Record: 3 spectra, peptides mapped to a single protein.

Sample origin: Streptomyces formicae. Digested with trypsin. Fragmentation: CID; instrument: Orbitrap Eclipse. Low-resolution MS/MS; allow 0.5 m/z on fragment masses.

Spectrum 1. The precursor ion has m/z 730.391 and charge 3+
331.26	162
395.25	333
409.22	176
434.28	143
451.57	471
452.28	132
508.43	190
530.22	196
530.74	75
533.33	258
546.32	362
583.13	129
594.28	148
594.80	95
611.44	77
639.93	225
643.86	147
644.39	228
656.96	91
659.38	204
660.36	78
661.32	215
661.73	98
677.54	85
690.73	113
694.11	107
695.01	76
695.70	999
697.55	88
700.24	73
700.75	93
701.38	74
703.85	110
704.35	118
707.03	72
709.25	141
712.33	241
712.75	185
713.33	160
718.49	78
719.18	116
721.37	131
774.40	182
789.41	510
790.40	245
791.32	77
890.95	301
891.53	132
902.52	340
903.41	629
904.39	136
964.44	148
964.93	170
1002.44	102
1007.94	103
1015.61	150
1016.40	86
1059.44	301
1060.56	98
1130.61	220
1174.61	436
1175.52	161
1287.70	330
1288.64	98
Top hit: [+304.2071]-EVQQILDGVEDIHFSR
Match confidence: 0.99
Interpreted peaks:
- 395.25: b4(2+)
- 409.22: y3
- 434.28: b1
- 530.22: y9(2+)
- 533.33: b2
- 546.32: y4
- 594.28: b8(2+)
- 643.86: b9(2+)
- 659.38: y5
- 660.36: y5 M+1
- 661.32: b3
- 700.75: y12(2+)
- 774.40: y6
- 789.41: b4
- 790.40: b4 M+1
- 890.95: b13(2+)
- 902.52: b5
- 903.41: y7
- 904.39: y7 M+1
- 964.44: b14(2+)
- 1002.44: y8
- 1007.94: b15(2+)
- 1015.61: b6
- 1059.44: y9
- 1060.56: y9 M+1
- 1130.61: b7
- 1174.61: y10
- 1175.52: y10 M+1
- 1287.70: y11
- 1288.64: y11 M+1

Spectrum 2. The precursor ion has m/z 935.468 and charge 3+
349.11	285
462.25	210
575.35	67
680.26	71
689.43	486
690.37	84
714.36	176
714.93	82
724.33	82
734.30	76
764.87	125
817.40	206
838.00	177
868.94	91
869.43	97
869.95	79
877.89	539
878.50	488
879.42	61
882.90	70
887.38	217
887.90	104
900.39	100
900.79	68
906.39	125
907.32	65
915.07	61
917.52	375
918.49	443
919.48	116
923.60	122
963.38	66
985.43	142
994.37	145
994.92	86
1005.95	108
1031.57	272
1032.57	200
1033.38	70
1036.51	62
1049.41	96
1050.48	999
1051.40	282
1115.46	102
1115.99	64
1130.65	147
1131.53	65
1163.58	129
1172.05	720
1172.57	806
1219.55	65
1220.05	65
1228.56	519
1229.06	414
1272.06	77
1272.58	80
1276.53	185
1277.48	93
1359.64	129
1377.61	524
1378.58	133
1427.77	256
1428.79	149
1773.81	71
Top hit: [+304.2071]-ADENGDGSPETPAEVLTQNILSSR
Match confidence: 0.99
Interpreted peaks:
- 349.11: y3
- 462.25: y4
- 575.35: y5
- 689.43: y6
- 690.37: y6 M+1
- 714.36: y13(2+)
- 734.30: b4
- 817.40: y7
- 838.00: b14(2+)
- 868.94: y16-H2O(2+)
- 877.89: y16(2+)
- 887.38: b15(2+)
- 900.39: y8-H2O
- 906.39: b6
- 907.32: b6 M+1
- 918.49: y8
- 919.48: y8 M+1
- 963.38: b7
- 985.43: b17-H2O(2+)
- 994.37: b17(2+)
- 1031.57: y9
- 1032.57: y9 M+1
- 1036.51: y20(2+)
- 1049.41: b18-H2O(2+)
- 1050.48: b8
- 1051.40: b8 M+1
- 1115.46: b19(2+)
- 1130.65: y10
- 1131.53: y10 M+1
- 1172.57: b20(2+)
- 1219.55: b21-H2O(2+)
- 1228.56: b21(2+)
- 1272.58: b22(2+)
- 1276.53: b10
- 1277.48: b10 M+1
- 1359.64: b11-H2O
- 1377.61: b11
- 1378.58: b11 M+1
- 1427.77: y13
- 1428.79: y13 M+1
- 1773.81: b15

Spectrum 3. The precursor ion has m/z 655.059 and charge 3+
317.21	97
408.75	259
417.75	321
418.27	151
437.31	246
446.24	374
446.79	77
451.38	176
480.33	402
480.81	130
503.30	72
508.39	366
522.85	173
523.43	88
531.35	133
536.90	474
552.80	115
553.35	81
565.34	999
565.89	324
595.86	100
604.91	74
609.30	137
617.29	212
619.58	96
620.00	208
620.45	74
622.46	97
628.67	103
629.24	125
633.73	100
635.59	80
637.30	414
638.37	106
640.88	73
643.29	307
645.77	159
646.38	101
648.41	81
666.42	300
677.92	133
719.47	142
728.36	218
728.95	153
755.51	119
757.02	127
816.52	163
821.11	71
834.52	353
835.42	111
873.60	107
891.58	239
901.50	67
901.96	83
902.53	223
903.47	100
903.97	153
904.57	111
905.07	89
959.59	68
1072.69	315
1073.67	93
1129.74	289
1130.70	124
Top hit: [+304.2071]-HTIVFGIGPAGTGK[+304.2071]
Match confidence: 0.99
Interpreted peaks:
- 417.75: y6(2+)
- 446.24: y7(2+)
- 451.38: y1
- 480.33: b6(2+)
- 503.30: y8(2+)
- 508.39: y2
- 531.35: y9(2+)
- 536.90: b7(2+)
- 565.34: b8(2+)
- 609.30: y3
- 648.41: y4-H2O
- 666.42: y4
- 677.92: b11(2+)
- 719.47: y5-H2O or b12-H2O(2+)
- 728.36: b12(2+)
- 755.51: b4
- 757.02: b13(2+)
- 816.52: y6-H2O
- 834.52: y6
- 835.42: y6 M+1
- 891.58: y7
- 902.53: b5
- 903.47: b5 M+1
- 959.59: b6
- 1072.69: b7
- 1073.67: b7 M+1
- 1129.74: b8
- 1130.70: b8 M+1

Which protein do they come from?
PhoH-like protein (KY5_2658c, A0A291Q838).

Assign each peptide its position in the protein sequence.
ADENGDGSPETPAEVLTQNILSSR (100-123), HTIVFGIGPAGTGK (144-157), EVQQILDGVEDIHFSR (295-310).

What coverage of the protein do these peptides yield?
Residues covered: 54; residues in the protein: 338; coverage: 16%.